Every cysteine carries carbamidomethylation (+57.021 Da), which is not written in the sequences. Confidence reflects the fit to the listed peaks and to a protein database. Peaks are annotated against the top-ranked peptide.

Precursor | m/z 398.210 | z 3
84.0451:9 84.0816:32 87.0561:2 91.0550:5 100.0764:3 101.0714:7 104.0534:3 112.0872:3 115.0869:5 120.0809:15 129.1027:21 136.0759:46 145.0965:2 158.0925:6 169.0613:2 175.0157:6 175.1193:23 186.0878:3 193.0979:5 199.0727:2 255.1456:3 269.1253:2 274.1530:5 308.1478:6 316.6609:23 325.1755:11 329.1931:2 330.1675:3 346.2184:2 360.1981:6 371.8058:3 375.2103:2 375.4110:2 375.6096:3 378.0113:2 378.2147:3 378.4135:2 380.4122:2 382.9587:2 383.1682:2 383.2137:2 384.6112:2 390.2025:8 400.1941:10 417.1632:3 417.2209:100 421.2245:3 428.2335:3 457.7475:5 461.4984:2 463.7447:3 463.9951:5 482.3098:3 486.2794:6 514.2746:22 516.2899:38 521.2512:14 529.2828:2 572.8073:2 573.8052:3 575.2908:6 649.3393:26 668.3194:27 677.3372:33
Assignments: y1 175.1193 | y3 360.1981 | y4 417.2209 | y5 516.2899 | b3 329.1931 | b5 514.2746 | b6 677.3372 | y1-17 158.0925 | y4-17 400.1941 | b2-17 255.1456 | b6-18(2+) 330.1675 | a5 486.2794 | a6 649.3393 | internal GQ 186.0878 | imm(Q-17) 84.0451 | imm(Q) 101.0714 | imm(R-17) 112.0872 | imm(Y) 136.0759
Candidates:
  [Dimethyl]-SRGQGYVGGQR | 90%
Modifications: dimethylation on the N-terminus; Backbone bonds with an ion: 6 of 10; Measured neutral mass: 1191.608 Da

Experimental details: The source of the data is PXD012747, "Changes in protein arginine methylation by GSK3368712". Taxon: Homo sapiens. The sample was digested using trypsin. Peptides were fragmented with HCD.